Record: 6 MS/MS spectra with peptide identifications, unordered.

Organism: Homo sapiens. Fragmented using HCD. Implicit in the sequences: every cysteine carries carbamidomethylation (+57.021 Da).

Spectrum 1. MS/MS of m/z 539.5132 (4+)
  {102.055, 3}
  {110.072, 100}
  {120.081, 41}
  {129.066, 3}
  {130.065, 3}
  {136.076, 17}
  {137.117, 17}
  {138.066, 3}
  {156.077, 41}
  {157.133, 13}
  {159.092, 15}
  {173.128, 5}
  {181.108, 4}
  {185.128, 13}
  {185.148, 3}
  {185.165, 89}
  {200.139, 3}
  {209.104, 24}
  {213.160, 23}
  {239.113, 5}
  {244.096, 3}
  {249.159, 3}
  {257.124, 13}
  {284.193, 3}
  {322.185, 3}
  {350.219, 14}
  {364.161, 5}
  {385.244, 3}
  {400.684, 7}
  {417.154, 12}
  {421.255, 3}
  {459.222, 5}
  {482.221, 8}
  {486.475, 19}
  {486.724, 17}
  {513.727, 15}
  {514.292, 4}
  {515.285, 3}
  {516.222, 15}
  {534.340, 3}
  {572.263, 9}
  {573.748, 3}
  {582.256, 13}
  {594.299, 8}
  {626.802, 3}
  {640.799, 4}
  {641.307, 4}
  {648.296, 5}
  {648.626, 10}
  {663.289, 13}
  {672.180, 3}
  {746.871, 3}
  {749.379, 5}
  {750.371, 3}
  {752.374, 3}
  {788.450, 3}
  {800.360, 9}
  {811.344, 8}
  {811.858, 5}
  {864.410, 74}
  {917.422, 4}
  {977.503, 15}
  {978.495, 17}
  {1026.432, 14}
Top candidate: VIHALGQSWHPEHFVCTH
Est. probability: 0.99
Close rivals: none found
Bonds covered: 12 of 17 | Neutral mass: 2154.024 Da
Labelled peaks:
  {102.055, 3} E immonium
  {110.072, 100} H immonium
  {120.081, 41} F immonium
  {129.066, 3} y2^2
  {130.065, 3} ?
  {136.076, 17} ?
  {137.117, 17} ?
  {138.066, 3} y1-18
  {156.077, 41} y1
  {157.133, 13} int AL-28
  {159.092, 15} W immonium
  {173.128, 5} ?
  {181.108, 4} int HA-28
  {185.128, 13} int AL
  {185.148, 3} ?
  {185.165, 89} a2
  {200.139, 3} ?
  {209.104, 24} int HA
  {213.160, 23} b2
  {239.113, 5} y2-18
  {244.096, 3} ?
  {249.159, 3} ?
  {257.124, 13} y2
  {284.193, 3} ?
  {322.185, 3} int IHA
  {350.219, 14} b3
  {364.161, 5} int HPE
  {385.244, 3} ?
  {400.684, 7} y6^2
  {417.154, 12} y3
  {421.255, 3} b4
  {459.222, 5} ?
  {482.221, 8} ?
  {486.475, 19} y16^4
  {486.724, 17} y16^4 13C
  {513.727, 15} y8^2
  {514.292, 4} ?
  {515.285, 3} ?
  {516.222, 15} y4
  {534.340, 3} b5
  {572.263, 9} ?
  {573.748, 3} ?
  {582.256, 13} y9^2
  {594.299, 8} ?
  {626.802, 3} ?
  {640.799, 4} ?
  {641.307, 4} ?
  {648.296, 5} y16^3
  {648.626, 10} y16^3 13C
  {663.289, 13} y5
  {672.180, 3} ?
  {746.871, 3} b13^2
  {749.379, 5} ?
  {750.371, 3} ?
  {752.374, 3} ?
  {788.450, 3} b8-18
  {800.360, 9} y6
  {811.344, 8} y13^2
  {811.858, 5} ?
  {864.410, 74} ?
  {917.422, 4} ?
  {977.503, 15} ?
  {978.495, 17} ?
  {1026.432, 14} y8

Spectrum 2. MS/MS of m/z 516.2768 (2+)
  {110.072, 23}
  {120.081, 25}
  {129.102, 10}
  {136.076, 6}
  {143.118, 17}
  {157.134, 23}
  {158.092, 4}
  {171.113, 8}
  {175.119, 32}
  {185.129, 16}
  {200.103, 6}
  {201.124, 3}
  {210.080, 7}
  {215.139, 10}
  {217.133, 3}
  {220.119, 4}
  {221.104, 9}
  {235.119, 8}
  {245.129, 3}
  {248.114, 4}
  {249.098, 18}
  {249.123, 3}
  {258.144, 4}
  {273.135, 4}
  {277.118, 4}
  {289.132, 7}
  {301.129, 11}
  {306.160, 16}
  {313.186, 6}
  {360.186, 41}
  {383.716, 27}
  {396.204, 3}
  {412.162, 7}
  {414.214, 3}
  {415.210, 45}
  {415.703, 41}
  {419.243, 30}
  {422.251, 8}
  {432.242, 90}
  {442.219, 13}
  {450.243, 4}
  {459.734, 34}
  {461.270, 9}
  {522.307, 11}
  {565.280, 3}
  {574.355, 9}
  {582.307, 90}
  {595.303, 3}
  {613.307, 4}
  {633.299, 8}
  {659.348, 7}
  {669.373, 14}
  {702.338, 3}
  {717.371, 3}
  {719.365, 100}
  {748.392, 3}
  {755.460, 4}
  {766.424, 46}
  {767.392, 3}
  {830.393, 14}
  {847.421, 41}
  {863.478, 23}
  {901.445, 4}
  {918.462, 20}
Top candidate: LAQHYLMR
Est. probability: 0.99
Close rivals: none found
Bonds covered: 7 of 7 | Neutral mass: 1030.539 Da
Labelled peaks:
  {110.072, 23} H immonium
  {120.081, 25} ?
  {129.102, 10} ?
  {136.076, 6} Y immonium
  {143.118, 17} ?
  {157.134, 23} a2
  {158.092, 4} y1-17
  {171.113, 8} ?
  {175.119, 32} y1
  {185.129, 16} b2
  {200.103, 6} int AQ
  {201.124, 3} ?
  {210.080, 7} ?
  {215.139, 10} ?
  {217.133, 3} ?
  {220.119, 4} ?
  {221.104, 9} ?
  {235.119, 8} ?
  {245.129, 3} ?
  {248.114, 4} ?
  {249.098, 18} ?
  {249.123, 3} ?
  {258.144, 4} ?
  {273.135, 4} int HY-28
  {277.118, 4} ?
  {289.132, 7} y2-17
  {301.129, 11} int HY
  {306.160, 16} y2
  {313.186, 6} b3
  {360.186, 41} y5^2
  {383.716, 27} ?
  {396.204, 3} ?
  {412.162, 7} ?
  {414.214, 3} int HYL
  {415.210, 45} ?
  {415.703, 41} y6-17^2
  {419.243, 30} y3
  {422.251, 8} a4
  {432.242, 90} ?
  {442.219, 13} ?
  {450.243, 4} b4
  {459.734, 34} y7^2
  {461.270, 9} ?
  {522.307, 11} ?
  {565.280, 3} y4-17
  {574.355, 9} ?
  {582.307, 90} y4
  {595.303, 3} b5-18
  {613.307, 4} b5
  {633.299, 8} ?
  {659.348, 7} ?
  {669.373, 14} ?
  {702.338, 3} y5-17
  {717.371, 3} ?
  {719.365, 100} y5
  {748.392, 3} ?
  {755.460, 4} ?
  {766.424, 46} ?
  {767.392, 3} ?
  {830.393, 14} y6-17
  {847.421, 41} y6
  {863.478, 23} ?
  {901.445, 4} ?
  {918.462, 20} y7

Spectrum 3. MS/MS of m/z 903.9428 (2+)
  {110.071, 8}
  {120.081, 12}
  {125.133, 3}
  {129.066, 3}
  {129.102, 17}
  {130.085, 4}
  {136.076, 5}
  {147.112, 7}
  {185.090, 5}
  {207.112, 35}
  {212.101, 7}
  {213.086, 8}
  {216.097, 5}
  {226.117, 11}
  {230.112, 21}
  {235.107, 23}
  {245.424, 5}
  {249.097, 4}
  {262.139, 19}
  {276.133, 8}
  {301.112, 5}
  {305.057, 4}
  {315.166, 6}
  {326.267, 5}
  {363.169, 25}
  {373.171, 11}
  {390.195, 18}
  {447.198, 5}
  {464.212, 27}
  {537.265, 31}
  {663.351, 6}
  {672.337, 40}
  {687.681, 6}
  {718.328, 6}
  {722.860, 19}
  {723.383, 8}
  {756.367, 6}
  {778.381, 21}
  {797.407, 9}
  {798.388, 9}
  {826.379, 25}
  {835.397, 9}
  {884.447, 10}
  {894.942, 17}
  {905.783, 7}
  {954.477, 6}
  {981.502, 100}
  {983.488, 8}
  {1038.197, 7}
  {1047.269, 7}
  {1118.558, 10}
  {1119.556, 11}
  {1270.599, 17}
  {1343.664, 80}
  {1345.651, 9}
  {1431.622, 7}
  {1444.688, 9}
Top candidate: SFQTPQHPSFLFQDK
Est. probability: 0.99
Close rivals: none found
Bonds covered: 11 of 14 | Neutral mass: 1805.871 Da
Labelled peaks:
  {110.071, 8} H immonium
  {120.081, 12} F immonium
  {125.133, 3} ?
  {129.066, 3} ?
  {129.102, 17} y1-18
  {130.085, 4} y1-17
  {136.076, 5} ?
  {147.112, 7} y1
  {185.090, 5} int PS
  {207.112, 35} a2
  {212.101, 7} int QT-18
  {213.086, 8} ?
  {216.097, 5} ?
  {226.117, 11} int PQ
  {230.112, 21} int QT
  {235.107, 23} b2
  {245.424, 5} ?
  {249.097, 4} ?
  {262.139, 19} y2
  {276.133, 8} int FQ
  {301.112, 5} ?
  {305.057, 4} ?
  {315.166, 6} ?
  {326.267, 5} ?
  {363.169, 25} b3
  {373.171, 11} y3-17
  {390.195, 18} y3
  {447.198, 5} ?
  {464.212, 27} b4
  {537.265, 31} y4
  {663.351, 6} ?
  {672.337, 40} y11^2
  {687.681, 6} ?
  {718.328, 6} ?
  {722.860, 19} y12^2
  {723.383, 8} ?
  {756.367, 6} ?
  {778.381, 21} y13-17^2
  {797.407, 9} y6
  {798.388, 9} a7
  {826.379, 25} b7
  {835.397, 9} ?
  {884.447, 10} y7
  {894.942, 17} precursor-18^2
  {905.783, 7} ?
  {954.477, 6} ?
  {981.502, 100} y8
  {983.488, 8} ?
  {1038.197, 7} ?
  {1047.269, 7} ?
  {1118.558, 10} y9
  {1119.556, 11} y9 13C
  {1270.599, 17} ?
  {1343.664, 80} y11
  {1345.651, 9} ?
  {1431.622, 7} ?
  {1444.688, 9} ?

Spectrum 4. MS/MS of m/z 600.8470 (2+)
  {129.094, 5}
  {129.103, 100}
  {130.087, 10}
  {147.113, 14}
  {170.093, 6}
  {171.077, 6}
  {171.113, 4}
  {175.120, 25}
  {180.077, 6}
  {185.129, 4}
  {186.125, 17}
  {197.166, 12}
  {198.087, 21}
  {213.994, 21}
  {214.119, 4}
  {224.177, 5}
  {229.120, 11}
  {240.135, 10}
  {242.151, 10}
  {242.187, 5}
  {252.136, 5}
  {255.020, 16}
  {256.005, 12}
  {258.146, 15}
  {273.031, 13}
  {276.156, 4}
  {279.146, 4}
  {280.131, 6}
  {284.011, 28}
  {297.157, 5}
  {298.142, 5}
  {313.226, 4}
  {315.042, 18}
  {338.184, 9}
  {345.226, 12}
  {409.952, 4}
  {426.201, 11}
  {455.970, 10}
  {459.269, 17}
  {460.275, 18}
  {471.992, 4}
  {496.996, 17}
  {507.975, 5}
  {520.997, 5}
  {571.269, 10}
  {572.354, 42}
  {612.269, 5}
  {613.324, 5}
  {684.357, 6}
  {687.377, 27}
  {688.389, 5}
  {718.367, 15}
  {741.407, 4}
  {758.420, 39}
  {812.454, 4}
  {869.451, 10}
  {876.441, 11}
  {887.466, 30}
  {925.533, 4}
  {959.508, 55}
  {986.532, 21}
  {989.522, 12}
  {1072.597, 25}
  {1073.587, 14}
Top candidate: KLAGLEEALQ(+0.98)K
Est. probability: 0.99
Close rivals: none found
Bonds covered: 8 of 10 | Neutral mass: 1199.679 Da
Labelled peaks:
  {129.094, 5} ?
  {129.103, 100} y1-18
  {130.087, 10} y1-17
  {147.113, 14} y1
  {170.093, 6} ?
  {171.077, 6} ?
  {171.113, 4} ?
  {175.120, 25} ?
  {180.077, 6} ?
  {185.129, 4} ?
  {186.125, 17} ?
  {197.166, 12} ?
  {198.087, 21} ?
  {213.994, 21} ?
  {214.119, 4} ?
  {224.177, 5} b2-18
  {229.120, 11} ?
  {240.135, 10} ?
  {242.151, 10} ?
  {242.187, 5} b2
  {252.136, 5} ?
  {255.020, 16} ?
  {256.005, 12} ?
  {258.146, 15} y2-18
  {273.031, 13} ?
  {276.156, 4} y2
  {279.146, 4} ?
  {280.131, 6} ?
  {284.011, 28} ?
  {297.157, 5} ?
  {298.142, 5} ?
  {313.226, 4} b3
  {315.042, 18} ?
  {338.184, 9} ?
  {345.226, 12} ?
  {409.952, 4} ?
  {426.201, 11} ?
  {455.970, 10} ?
  {459.269, 17} ?
  {460.275, 18} y4
  {471.992, 4} ?
  {496.996, 17} ?
  {507.975, 5} ?
  {520.997, 5} ?
  {571.269, 10} ?
  {572.354, 42} ?
  {612.269, 5} ?
  {613.324, 5} ?
  {684.357, 6} ?
  {687.377, 27} ?
  {688.389, 5} ?
  {718.367, 15} y6
  {741.407, 4} b7
  {758.420, 39} ?
  {812.454, 4} b8
  {869.451, 10} ?
  {876.441, 11} ?
  {887.466, 30} ?
  {925.533, 4} b9
  {959.508, 55} y9
  {986.532, 21} ?
  {989.522, 12} ?
  {1072.597, 25} y10
  {1073.587, 14} ?

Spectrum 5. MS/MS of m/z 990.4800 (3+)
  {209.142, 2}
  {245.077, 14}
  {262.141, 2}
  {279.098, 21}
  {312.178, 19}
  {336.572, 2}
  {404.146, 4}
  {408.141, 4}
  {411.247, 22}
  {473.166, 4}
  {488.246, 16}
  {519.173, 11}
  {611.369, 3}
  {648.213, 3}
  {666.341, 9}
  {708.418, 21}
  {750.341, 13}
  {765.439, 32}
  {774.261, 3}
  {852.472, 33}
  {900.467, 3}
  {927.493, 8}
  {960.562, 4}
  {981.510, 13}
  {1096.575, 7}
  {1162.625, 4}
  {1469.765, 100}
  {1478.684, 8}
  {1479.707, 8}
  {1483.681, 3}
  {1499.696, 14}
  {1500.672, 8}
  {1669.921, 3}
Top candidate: SLSTFQQM(+15.99)WISKQEYDESGPSIVHR
Est. probability: 0.90
Close rivals: none found
Bonds covered: 7 of 24 | Neutral mass: 2968.418 Da
Labelled peaks:
  {209.142, 2} ?
  {245.077, 14} int DE
  {262.141, 2} ?
  {279.098, 21} int YD
  {312.178, 19} y2
  {336.572, 2} ?
  {404.146, 4} ?
  {408.141, 4} int EYD
  {411.247, 22} y3
  {473.166, 4} ?
  {488.246, 16} ?
  {519.173, 11} ?
  {611.369, 3} y5
  {648.213, 3} ?
  {666.341, 9} ?
  {708.418, 21} y6
  {750.341, 13} y13-17^2
  {765.439, 32} y7
  {774.261, 3} ?
  {852.472, 33} y8
  {900.467, 3} ?
  {927.493, 8} ?
  {960.562, 4} ?
  {981.510, 13} y9
  {1096.575, 7} ?
  {1162.625, 4} ?
  {1469.765, 100} ?
  {1478.684, 8} ?
  {1479.707, 8} ?
  {1483.681, 3} ?
  {1499.696, 14} y13-17
  {1500.672, 8} ?
  {1669.921, 3} ?

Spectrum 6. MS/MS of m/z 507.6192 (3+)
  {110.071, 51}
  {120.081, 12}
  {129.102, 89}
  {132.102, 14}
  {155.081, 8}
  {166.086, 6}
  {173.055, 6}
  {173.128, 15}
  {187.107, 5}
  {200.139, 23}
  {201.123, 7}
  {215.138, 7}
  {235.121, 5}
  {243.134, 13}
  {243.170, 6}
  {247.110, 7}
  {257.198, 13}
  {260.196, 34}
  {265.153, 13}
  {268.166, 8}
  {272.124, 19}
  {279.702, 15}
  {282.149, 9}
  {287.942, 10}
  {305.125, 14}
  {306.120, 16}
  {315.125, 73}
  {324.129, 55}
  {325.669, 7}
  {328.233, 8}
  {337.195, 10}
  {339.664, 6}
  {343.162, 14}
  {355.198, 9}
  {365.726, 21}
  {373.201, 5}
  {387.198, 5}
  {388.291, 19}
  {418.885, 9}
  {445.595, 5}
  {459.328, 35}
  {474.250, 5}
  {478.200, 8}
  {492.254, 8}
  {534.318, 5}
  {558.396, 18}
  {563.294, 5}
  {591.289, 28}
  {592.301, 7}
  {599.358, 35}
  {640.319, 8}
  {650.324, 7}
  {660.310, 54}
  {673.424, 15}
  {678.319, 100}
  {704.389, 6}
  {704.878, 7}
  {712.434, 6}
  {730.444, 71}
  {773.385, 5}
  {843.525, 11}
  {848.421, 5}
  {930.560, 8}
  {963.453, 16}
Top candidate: GEHPGLSIGDVAKKL
Est. probability: 0.99
Close rivals: none found
Bonds covered: 12 of 14 | Neutral mass: 1519.836 Da
Labelled peaks:
  {110.071, 51} H immonium
  {120.081, 12} ?
  {129.102, 89} ?
  {132.102, 14} y1
  {155.081, 8} int PG
  {166.086, 6} ?
  {173.055, 6} int GD
  {173.128, 15} int LS-28
  {187.107, 5} ?
  {200.139, 23} int AK
  {201.123, 7} int LS
  {215.138, 7} ?
  {235.121, 5} ?
  {243.134, 13} ?
  {243.170, 6} y2-17
  {247.110, 7} ?
  {257.198, 13} int KK
  {260.196, 34} y2
  {265.153, 13} ?
  {268.166, 8} int PGL
  {272.124, 19} int GDV
  {279.702, 15} y5^2
  {282.149, 9} ?
  {287.942, 10} ?
  {305.125, 14} ?
  {306.120, 16} b3-18
  {315.125, 73} ?
  {324.129, 55} b3
  {325.669, 7} ?
  {328.233, 8} int AKK
  {337.195, 10} ?
  {339.664, 6} b7^2
  {343.162, 14} int GDVA
  {355.198, 9} int PGLS
  {365.726, 21} y7^2
  {373.201, 5} ?
  {387.198, 5} b8-18^2
  {388.291, 19} y3
  {418.885, 9} ?
  {445.595, 5} y13^3
  {459.328, 35} y4
  {474.250, 5} ?
  {478.200, 8} b5
  {492.254, 8} ?
  {534.318, 5} ?
  {558.396, 18} y5
  {563.294, 5} a6
  {591.289, 28} b6
  {592.301, 7} ?
  {599.358, 35} y12^2
  {640.319, 8} ?
  {650.324, 7} a7
  {660.310, 54} b7-18
  {673.424, 15} y6
  {678.319, 100} b7
  {704.389, 6} ?
  {704.878, 7} ?
  {712.434, 6} y7-18
  {730.444, 71} y7
  {773.385, 5} b8-18
  {843.525, 11} y8
  {848.421, 5} b9
  {930.560, 8} y9
  {963.453, 16} b10